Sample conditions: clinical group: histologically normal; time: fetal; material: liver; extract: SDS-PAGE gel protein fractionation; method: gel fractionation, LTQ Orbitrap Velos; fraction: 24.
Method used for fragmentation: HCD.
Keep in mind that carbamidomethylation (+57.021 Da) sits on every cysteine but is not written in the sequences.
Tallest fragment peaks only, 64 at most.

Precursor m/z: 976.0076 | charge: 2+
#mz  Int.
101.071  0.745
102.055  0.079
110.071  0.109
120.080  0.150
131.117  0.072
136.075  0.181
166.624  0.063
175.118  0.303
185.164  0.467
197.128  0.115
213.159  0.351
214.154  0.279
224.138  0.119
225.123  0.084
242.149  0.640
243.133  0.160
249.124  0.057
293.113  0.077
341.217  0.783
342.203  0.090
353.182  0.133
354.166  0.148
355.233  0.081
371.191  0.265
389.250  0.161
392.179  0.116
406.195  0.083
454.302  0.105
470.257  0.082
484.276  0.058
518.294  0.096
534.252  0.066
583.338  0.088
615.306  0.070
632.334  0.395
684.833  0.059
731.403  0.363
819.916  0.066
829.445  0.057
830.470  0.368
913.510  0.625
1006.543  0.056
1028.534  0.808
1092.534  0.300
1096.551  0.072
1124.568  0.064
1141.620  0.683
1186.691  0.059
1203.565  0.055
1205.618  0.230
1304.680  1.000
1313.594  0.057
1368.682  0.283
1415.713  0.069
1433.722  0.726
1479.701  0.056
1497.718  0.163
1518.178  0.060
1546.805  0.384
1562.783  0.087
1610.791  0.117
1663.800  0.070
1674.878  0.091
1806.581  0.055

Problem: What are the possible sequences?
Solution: {"VLQLEYLDM(ox)VVNETLR": "confident, 99%"}

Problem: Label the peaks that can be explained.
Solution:
  1304.68 y11-CH4SO
  1028.53 y9-CH4SO
  341.22 b3
  101.07 imm(Q)
  1433.72 b12
  1141.62 y10-CH4SO
  242.15 int(LQ)
  913.51 y8-CH4SO
  185.16 a2
  632.33 y5
  1546.81 y13-CH4SO
  830.47 y7
  731.40 y6
  213.16 b2
  175.12 y1
  1092.53 y9
  1368.68 y11
  214.15 int(LQ-CO)
  371.19 int(QLE)
  1205.62 y10
  136.08 imm(Y)
  1497.72 y12
  389.25 y3
  243.13 int(LE)
  353.18 int(QLE-H2O)
  1610.79 y13
  392.18 int(YLD)
  454.30 b4
  518.29 y4
  583.34 b5
  1562.78 b13
  225.12 int(LE-H2O)
  406.20 int(LEY)
  355.23 int(LQL)
  102.06 imm(E)
  293.11 int(EY)
  615.31 y5-NH3
  1415.71 b12-H2O
  534.25 int(QLEY)
  484.28 int(LQLE)
  1479.70 y12-H2O

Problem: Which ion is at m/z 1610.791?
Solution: At m/z 1610.791 the ion is y13, which denotes the last 13 residues (LEYLDMVVNETLR), charge 1+.

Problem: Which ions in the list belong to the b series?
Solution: b2, b3, b4, b5, b12 and b13.

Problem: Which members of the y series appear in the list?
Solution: y1, y3, y4, y5, y6, y7, y9, y10, y11, y12 and y13.

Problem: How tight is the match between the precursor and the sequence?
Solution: We calculate m/z 976.0139, so the error is -6.4 ppm.